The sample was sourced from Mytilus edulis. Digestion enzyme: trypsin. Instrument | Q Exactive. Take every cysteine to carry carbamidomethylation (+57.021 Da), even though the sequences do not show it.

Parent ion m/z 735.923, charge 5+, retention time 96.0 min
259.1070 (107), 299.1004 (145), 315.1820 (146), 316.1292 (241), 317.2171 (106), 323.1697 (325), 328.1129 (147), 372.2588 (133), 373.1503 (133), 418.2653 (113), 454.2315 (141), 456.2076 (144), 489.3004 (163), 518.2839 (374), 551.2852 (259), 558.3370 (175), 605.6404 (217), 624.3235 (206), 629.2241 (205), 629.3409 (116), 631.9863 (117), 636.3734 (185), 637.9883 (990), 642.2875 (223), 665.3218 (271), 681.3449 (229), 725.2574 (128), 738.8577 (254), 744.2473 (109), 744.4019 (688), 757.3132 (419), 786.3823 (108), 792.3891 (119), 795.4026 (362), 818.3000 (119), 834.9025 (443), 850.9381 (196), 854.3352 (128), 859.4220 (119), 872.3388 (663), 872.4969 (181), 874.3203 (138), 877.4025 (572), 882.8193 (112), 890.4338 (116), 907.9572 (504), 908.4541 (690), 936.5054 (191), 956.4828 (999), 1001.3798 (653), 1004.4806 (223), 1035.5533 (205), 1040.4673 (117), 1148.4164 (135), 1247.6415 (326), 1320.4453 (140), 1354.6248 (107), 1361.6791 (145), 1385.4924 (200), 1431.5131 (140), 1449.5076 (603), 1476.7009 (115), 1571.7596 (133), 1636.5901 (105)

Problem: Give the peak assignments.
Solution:
372.26	y3 +KPK
558.34	y4 +W
744.40	y6 +GE
872.50	y7 +K
1035.55	y8 +Y
518.28	y8²⁺
1247.64	y10 +PD
624.32	y10²⁺
1361.68	y11 +N
681.34	y11²⁺
1476.70	y12 +D
738.86	y12²⁺
795.40	y13²⁺ +I
859.42	y14²⁺ +Q
907.96	y15²⁺ +P
605.64	y15³⁺
956.48	y16²⁺ +P
637.99	y16³⁺
456.21	b4
642.29	b5 +W
757.31	b6 +D
872.34	b7 +D
1001.38	b8 +E
1148.42	b9 +M(ox)
1449.51	b12 +DGE
725.26	b12²⁺
818.30	b13²⁺ +W
882.82	b14²⁺ +E
323.17	b3-H2O
854.34	b7-H2O
315.18	internal WK
316.13	internal EW
328.11	internal PDD
373.15	internal GEW
454.23	internal PQID
551.29	internal PPQID
665.32	internal PPQIDN
744.25	internal PDDWDD
908.45	y15²⁺ M+1

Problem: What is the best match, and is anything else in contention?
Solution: KPDDWDDEM(ox)DGEWEPPQIDNPDYKGEWKPK 0.99

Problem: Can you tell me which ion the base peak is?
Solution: The peak at m/z 956.4828 is the ion y16²⁺, which here means the last 16 residues (PPQIDNPDYKGEWKPK), charge 2+.

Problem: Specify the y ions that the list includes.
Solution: y3, y4, y6, y7, y8, y10, y11, y12, y13, y14, y15 and y16.

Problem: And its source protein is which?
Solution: Calreticulin (MEDL_18512, A0A8S3R7D4), residues 249 to 278.